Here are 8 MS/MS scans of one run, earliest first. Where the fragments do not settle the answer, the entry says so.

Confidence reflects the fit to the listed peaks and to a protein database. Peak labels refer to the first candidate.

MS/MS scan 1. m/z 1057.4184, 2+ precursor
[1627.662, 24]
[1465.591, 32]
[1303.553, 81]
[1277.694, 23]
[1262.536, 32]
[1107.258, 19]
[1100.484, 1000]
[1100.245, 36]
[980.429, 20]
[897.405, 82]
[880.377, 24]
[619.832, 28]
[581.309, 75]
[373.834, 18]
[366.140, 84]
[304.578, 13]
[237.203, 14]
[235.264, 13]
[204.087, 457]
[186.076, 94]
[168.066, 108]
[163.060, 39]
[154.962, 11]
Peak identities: none made
Peptide: unidentified
Precursor neutral mass: 2112.822 Da

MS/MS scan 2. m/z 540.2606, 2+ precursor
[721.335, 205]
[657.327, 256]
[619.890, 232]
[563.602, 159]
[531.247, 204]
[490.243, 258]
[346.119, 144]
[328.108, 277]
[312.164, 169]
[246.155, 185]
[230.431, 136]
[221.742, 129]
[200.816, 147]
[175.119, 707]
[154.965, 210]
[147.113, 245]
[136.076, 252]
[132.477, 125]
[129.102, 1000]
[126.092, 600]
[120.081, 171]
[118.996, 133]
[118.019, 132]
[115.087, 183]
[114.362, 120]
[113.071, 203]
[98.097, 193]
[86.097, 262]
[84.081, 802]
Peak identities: none made
Peptide: none found
Precursor neutral mass: 1078.507 Da

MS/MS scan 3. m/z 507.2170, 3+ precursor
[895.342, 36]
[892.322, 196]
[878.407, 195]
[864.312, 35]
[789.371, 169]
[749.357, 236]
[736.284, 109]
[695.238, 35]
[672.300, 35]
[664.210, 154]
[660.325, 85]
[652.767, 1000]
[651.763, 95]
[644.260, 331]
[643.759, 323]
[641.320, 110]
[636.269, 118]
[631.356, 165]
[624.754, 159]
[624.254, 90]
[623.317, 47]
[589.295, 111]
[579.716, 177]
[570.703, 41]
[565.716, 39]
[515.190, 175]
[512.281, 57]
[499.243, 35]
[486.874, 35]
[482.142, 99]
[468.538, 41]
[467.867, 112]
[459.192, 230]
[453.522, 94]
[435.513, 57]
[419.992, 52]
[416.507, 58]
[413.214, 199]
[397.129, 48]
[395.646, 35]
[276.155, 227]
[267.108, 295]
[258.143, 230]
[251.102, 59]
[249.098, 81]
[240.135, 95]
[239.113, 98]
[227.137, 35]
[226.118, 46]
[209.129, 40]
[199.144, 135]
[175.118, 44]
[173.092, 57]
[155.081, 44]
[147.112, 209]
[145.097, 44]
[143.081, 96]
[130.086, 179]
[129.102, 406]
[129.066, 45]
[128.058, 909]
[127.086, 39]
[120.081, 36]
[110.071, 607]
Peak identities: none made
Peptide: unassigned
Precursor neutral mass: 1518.629 Da

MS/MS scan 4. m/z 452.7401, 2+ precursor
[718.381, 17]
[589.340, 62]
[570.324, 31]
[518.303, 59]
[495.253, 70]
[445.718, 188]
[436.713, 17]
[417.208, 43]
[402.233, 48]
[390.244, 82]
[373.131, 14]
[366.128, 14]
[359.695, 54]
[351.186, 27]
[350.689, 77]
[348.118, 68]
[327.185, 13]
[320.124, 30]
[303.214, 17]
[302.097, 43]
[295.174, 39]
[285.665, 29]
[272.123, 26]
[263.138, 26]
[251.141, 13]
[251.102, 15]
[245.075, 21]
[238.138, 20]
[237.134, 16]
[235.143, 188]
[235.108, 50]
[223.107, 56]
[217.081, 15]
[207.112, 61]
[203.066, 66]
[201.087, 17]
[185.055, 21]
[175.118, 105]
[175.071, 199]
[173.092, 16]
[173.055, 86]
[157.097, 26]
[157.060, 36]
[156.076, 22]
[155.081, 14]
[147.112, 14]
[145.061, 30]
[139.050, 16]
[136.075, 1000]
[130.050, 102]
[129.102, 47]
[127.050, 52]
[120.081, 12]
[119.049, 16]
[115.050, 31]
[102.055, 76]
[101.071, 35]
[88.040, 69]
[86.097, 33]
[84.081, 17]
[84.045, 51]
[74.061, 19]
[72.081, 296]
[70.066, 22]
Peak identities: 175.118 = y1 +R | 303.214 = y2 +K | 175.071 = b2 +SS | 272.123 = b3 +P | 157.060 = b2-H2O | 70.066 = imm(P) | 84.081 = imm(K-NH3)
Peptide: SSPRC(+71.04)KR
Confidence: 30%
Competing matches: something unlisted 70%
Precursor neutral mass: 903.466 Da

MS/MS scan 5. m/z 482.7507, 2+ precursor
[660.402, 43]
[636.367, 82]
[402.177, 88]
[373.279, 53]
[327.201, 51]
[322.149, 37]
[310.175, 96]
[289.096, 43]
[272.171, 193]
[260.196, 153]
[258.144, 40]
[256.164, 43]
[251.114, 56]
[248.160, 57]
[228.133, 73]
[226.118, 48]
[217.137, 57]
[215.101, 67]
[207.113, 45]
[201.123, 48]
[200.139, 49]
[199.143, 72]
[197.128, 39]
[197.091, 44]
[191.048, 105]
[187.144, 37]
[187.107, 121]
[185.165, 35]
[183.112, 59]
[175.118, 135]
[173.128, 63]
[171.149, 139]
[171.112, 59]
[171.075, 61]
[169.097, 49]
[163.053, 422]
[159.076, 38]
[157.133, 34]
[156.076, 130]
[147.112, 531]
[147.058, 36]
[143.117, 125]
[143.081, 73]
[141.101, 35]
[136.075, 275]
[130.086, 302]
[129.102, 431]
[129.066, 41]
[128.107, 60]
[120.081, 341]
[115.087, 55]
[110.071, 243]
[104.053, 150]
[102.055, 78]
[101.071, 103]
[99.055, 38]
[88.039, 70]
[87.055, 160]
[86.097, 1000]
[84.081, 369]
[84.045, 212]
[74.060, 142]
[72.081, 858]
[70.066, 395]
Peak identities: none made
Peptide: no reliable match
Precursor neutral mass: 963.487 Da

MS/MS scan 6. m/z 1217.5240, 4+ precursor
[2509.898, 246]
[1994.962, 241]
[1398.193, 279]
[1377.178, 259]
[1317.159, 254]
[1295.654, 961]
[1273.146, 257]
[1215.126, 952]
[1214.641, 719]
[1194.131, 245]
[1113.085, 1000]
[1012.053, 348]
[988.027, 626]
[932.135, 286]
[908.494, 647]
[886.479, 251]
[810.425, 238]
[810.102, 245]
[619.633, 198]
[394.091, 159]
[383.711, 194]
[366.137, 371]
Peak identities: none made
Peptide: unidentified
Precursor neutral mass: 4866.067 Da

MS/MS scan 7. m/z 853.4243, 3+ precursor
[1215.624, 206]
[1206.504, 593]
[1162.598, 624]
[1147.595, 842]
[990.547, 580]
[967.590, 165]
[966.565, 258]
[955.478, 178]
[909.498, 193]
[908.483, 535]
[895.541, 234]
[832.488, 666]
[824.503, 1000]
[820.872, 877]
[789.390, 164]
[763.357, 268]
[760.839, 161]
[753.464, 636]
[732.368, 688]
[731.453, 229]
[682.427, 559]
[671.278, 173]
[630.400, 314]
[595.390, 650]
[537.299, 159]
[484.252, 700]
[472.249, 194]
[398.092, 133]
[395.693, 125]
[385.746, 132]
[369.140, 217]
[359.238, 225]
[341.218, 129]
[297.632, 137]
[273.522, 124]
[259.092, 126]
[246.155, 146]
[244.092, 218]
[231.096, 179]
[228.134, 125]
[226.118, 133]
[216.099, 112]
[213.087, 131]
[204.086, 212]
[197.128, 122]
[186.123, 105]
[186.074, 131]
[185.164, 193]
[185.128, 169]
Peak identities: none made
Peptide: no confident match
Precursor neutral mass: 2557.251 Da

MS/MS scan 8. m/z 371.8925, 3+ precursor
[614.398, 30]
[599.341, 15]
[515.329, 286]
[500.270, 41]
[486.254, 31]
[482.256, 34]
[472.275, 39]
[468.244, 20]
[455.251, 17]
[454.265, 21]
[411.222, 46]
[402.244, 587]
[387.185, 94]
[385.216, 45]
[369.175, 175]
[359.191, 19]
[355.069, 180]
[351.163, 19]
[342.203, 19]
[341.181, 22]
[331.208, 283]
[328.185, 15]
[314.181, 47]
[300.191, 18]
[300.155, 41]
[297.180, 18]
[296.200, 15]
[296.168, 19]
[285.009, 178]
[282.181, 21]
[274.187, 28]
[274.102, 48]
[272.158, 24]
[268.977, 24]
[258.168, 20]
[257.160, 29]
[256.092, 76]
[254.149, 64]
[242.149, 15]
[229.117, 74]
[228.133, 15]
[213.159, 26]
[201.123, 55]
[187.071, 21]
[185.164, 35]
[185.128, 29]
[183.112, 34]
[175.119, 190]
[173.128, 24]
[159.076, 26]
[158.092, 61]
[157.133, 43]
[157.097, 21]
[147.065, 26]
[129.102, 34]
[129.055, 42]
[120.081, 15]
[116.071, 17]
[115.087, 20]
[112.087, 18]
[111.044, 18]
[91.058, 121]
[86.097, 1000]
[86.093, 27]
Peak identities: 175.119 = y1 +R | 274.187 = y2 +V | 331.208 = y3 +G | 402.244 = y4 +A | 515.329 = y5 +I | 258.168 = y5^2 | 614.398 = y6 +V | 229.117 = b2 +LD | 300.155 = b3 +A | 387.185 = b4 +S | 500.270 = b5 +L | 599.341 = b6 +V | 158.092 = y1-NH3 | 257.160 = y2-NH3 | 314.181 = y3-NH3 | 385.216 = y4-NH3 | 369.175 = b4-H2O | 482.256 = b5-H2O | 201.123 = a2 | 272.158 = a3 | 359.191 = a4 | 472.275 = a5 | 129.102 = int. GV-CO | 157.097 = int. GV | 157.133 = int. IA-CO | 159.076 = int. AS | 185.128 = int. IA | 185.164 = int. LV-CO | 187.071 = int. DA | 213.159 = int. LV | 228.133 = int. AGV | 242.149 = int. IAG | 256.092 = int. DAS-H2O | 274.102 = int. DAS | 282.181 = int. SLV-H2O | 300.191 = int. SLV | 86.097 = imm(L/I) | 112.087 = imm(R-NH3)
Peptide: LDASLVIAGVR
Confidence: 99%
Competing matches: -
Chemical formula: C49H88N14O15; Cleavages seen: 9 of 10; Protein: Hyaluronan and proteoglycan link protein 2 (HAPLN2, Q9GZV7); Precursor neutral mass: 1112.656 Da

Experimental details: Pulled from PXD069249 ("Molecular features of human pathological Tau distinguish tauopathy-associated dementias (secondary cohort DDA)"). organism=Homo sapiens. The sample: material: brain tissue, Brodmann area 39; extract: sarkosyl-insoluble fraction; clinical group: progressive supranuclear palsy. The peptides come from proteins digested with trypsin. Spectra from Q Exactive HF, fragmentation method HCD.